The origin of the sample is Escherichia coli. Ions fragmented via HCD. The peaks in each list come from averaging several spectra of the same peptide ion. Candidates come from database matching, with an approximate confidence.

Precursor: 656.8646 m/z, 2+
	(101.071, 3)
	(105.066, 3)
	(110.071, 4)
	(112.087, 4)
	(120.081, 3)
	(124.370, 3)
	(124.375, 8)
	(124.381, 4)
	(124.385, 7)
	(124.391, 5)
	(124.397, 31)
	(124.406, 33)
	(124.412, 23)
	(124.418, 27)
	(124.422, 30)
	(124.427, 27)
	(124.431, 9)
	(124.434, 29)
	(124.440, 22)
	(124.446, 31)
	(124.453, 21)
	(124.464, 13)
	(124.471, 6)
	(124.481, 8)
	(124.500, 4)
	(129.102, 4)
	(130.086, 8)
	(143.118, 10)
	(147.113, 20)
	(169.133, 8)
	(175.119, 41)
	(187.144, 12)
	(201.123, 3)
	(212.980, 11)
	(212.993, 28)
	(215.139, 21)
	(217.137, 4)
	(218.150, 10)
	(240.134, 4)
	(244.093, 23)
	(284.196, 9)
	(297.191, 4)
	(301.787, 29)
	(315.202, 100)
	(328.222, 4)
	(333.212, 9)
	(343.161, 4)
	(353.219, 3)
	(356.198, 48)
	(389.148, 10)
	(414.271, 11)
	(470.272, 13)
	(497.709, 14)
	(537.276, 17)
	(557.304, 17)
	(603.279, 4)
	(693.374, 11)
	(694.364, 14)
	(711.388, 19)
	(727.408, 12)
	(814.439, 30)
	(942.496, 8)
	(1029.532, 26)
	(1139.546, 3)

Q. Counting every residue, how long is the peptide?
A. Length: 13 residues.

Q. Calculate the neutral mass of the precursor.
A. Neutral mass = 2 × (m/z − 1.00728) = 1311.715 Da.

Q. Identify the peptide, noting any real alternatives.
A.
  IGLSQSAVSHSVK - secure

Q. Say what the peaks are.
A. [(101.071, "Q immonium"), (110.071, "H immonium"), (129.102, "y1-H2O"), (130.086, "y1-NH3"), (143.118, "a2"), (147.113, "y1"), (284.196, "b3"), (315.202, "y3-H2O"), (333.212, "y3"), (353.219, "b4-H2O"), (470.272, "y4"), (557.304, "y5"), (727.408, "y7"), (814.439, "y8"), (942.496, "y9"), (1029.532, "y10")]

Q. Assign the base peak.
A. The signal at m/z 315.202 corresponds to y3-H2O, namely the last 3 residues (SVK), charge 1+ after loss of water.

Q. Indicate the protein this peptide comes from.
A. Uncharacterized HTH-type transcriptional regulator YfeR (yfeR, P0ACR7), residues 27 to 39.

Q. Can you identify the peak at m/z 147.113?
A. The ion y1 gives the peak at m/z 147.113; it corresponds to the last residue (K), charge 1+.